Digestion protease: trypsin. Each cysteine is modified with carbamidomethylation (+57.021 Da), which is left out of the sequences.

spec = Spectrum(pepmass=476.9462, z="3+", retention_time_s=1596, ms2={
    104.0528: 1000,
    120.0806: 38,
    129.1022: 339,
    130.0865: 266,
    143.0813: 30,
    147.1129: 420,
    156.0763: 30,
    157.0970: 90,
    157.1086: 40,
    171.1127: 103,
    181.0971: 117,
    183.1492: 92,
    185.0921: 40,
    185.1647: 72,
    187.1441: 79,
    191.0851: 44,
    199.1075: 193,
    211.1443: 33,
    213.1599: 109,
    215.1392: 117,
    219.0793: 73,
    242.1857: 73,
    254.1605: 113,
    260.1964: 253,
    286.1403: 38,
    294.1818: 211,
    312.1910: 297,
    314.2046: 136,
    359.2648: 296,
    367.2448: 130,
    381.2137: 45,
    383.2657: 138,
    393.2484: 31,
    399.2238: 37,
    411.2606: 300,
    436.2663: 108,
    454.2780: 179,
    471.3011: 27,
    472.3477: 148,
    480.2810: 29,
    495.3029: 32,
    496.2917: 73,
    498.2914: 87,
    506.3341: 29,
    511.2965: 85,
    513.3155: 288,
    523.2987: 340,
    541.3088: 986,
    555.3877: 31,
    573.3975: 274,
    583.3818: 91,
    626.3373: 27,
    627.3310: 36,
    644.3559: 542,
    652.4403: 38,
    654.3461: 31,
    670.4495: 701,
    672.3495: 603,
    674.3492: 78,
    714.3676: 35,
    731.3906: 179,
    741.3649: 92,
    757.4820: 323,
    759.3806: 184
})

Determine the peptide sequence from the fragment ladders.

Precursor: m/z 476.9462; charge: 3+; neutral mass: 1427.817 Da.

Series: y; read from: C-terminus; start: water plus a proton (19.018):
y1 147.1129: +128.0951 = K
y2 260.1964: +113.0835 = L/I
y3 359.2648: +99.0684 = V
y4 472.3477: +113.0829 = L/I
y5 573.3975: +101.0498 = T
y6 670.4495: +97.0520 = P
y7 757.4820: +87.0325 = S
Beyond the last y ion, up to the whole peptide (MH+): 671.34 = a gap that this step does not resolve

The b series is read from the N-terminus and starts from a proton (1.007):
b2 254.1605: +253.1532 = possibly P + R (order not shown)
b3 367.2448: +113.0843 = L/I
b4 454.2780: +87.0332 = S
b5 541.3088: +87.0308 = S
b6 672.3495: +131.0407 = M
b7 759.3806: +87.0311 = S

These steps get as far as [253.1532]LSSMSPTLVLK, leaving the gaps open. Any L could be I.

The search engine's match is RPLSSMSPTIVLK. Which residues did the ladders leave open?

253.1532 Da is RP, whose residues add up to 253.154.
Whole peptide: calculated 1427.817 Da, measured 1427.817.

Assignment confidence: 99%
Annotated peaks: 104.0528 imm. M, 129.1022 y1-H2O, 130.0865 y1-NH3, 147.1129 y1, 157.0970 int SP-CO, 171.1127 int PT-CO, 181.0971 int PT-H2O, 183.1492 int PL-CO, 185.0921 int SP, 185.1647 int IV-CO, 187.1441 int TI-CO, 191.0851 int SM-CO, 199.1075 int PT, 211.1443 int PL, 213.1599 int IV, 215.1392 int TI, 219.0793 int SM, 242.1857 y2-H2O, 254.1605 b2, 260.1964 y2, 286.1403 int SPT, 294.1818 int PTI-H2O, 312.1910 int PTI, 314.2046 int TIV, 359.2648 y3, 367.2448 b3, 399.2238 int SPTI, 411.2606 int PTIV, 436.2663 b4-H2O, 454.2780 b4, 472.3477 y4, 513.3155 a5, 523.2987 b5-H2O, 541.3088 b5, 555.3877 y5-H2O, 573.3975 y5, 644.3559 a6, 652.4403 y6-H2O, 670.4495 y6, 672.3495 b6, 731.3906 a7, 741.3649 b7-H2O, 757.4820 y7, 759.3806 b7